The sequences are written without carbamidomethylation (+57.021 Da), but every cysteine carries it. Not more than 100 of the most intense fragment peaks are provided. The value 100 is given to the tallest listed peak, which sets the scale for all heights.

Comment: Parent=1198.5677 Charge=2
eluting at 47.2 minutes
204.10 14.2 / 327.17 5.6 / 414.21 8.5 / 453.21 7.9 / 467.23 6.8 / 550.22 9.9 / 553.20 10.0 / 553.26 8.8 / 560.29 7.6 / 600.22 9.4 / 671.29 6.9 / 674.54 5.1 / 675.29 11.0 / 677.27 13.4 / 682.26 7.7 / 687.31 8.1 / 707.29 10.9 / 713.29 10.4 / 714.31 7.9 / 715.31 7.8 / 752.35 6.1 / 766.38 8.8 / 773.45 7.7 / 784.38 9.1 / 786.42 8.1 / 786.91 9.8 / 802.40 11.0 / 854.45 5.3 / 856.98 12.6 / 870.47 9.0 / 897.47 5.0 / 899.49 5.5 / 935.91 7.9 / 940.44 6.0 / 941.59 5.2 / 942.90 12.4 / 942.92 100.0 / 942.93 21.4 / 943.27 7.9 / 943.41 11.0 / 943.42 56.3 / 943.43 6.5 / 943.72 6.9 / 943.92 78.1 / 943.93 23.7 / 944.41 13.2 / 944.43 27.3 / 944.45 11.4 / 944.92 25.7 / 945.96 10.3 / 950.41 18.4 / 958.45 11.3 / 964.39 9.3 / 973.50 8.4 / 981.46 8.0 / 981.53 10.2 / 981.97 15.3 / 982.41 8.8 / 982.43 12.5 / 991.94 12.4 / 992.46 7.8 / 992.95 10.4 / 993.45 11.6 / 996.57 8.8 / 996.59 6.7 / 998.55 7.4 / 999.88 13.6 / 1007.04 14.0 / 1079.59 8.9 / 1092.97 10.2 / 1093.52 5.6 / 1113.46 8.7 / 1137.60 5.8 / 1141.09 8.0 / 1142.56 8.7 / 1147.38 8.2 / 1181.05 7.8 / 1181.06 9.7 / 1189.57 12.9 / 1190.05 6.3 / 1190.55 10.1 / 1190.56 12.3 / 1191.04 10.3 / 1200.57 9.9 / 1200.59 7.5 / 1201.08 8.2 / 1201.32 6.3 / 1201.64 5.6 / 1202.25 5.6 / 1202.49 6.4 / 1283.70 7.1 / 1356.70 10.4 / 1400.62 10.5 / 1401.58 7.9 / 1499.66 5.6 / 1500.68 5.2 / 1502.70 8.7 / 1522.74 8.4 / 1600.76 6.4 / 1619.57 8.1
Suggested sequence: IVNSPCILVTGEYGWSANMER
How sure: 0.90
Close rivals: -
Molecular formula: C104H162N28O33S2 | Explained intensity: 21% | Cleavages seen: 10 of 20 | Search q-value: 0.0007 | Order taken from the database: I1-N3, T10-E12, G14-W15, S16-R21
Assigned peaks: 707.29 = y6, 950.41 = y8, 1113.46 = y9, 1400.62 = y12, 1499.66 = y13, 943.92 = y16^2+, 991.94 = y17^2+, 327.17 = b3, 414.21 = b4, 671.29 = b6, 784.38 = b7, 897.47 = b8, 996.57 = b9, 1283.70 = b12, 766.38 = b7-H2O, 1079.59 = b10-H2O, 1137.60 = b11-NH3, 1189.57 = parent-H2O^2+, 1401.58 = y12 iso1, 1500.68 = y13 iso1

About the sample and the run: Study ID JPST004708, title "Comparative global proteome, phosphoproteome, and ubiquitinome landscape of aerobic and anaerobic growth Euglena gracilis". The sample is from Euglena gracilis. Sample details: strain: NIES-48; material: cells; treatment: anaerobic (sealed, dark, no shaking, 2 days); medium: nitrogen-free modified Cramer-Myers medium pH 3.5; extract: K-epsilon-GG ubiquitin remnant peptide enrichment; method: timsTOF HT, 60 min gradient, DDA. Protein digestion was performed with trypsin. MS2 resolution: low (0.5 m/z tolerance).